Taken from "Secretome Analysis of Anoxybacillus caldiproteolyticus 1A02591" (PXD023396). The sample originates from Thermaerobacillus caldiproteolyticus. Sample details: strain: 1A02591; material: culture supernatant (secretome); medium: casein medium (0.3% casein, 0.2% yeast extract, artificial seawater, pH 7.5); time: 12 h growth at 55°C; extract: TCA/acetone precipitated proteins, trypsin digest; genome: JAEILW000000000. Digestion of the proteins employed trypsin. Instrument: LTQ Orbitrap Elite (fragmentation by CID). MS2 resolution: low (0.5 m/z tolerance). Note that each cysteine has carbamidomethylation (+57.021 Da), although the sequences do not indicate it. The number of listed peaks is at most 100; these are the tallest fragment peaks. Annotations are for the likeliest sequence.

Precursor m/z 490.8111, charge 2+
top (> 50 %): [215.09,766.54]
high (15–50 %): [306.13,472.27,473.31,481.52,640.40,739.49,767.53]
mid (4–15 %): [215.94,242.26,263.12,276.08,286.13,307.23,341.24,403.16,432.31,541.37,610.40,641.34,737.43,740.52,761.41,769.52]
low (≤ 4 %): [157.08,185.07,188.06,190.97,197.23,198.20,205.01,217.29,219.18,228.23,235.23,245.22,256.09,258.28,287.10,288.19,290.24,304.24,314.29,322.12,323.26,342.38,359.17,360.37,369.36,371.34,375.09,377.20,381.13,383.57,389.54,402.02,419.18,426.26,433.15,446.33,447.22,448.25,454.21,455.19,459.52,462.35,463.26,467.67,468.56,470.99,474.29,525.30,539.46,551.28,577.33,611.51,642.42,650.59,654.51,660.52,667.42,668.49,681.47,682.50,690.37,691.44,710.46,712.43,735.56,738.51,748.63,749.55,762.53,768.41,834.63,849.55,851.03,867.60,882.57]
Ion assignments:
| m/z | ion |
|---|---|
| 766.54 | b8 |
| 215.09 | y2 |
| 306.13 | b6++ |
| 767.53 | b8 13C |
| 481.52 | parent-H2O++ |
| 739.49 | y8 |
| 640.40 | y7 |
| 242.26 | b2 |
| 740.52 | y8 13C |
| 341.24 | b3 |
| 610.40 | b6 |
| 641.34 | y7 13C |
| 667.42 | b7 |
| 371.34 | y4 |
| 611.51 | b6 13C |
| 668.49 | b7 13C |
Best match: IKVPTAGVPV
Match probability: 0.99
Other candidates: -
Formula: C46H81N11O12; Share of listed intensity explained: 60%; Bond coverage: 5 of 9; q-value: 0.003; Species: Thermaerobacillus caldiproteolyticus; Neutral mass: 979.608 Da; Termini: one end was not made by the enzyme; Order taken from the database: I1-K2, P4-A6, P9-V10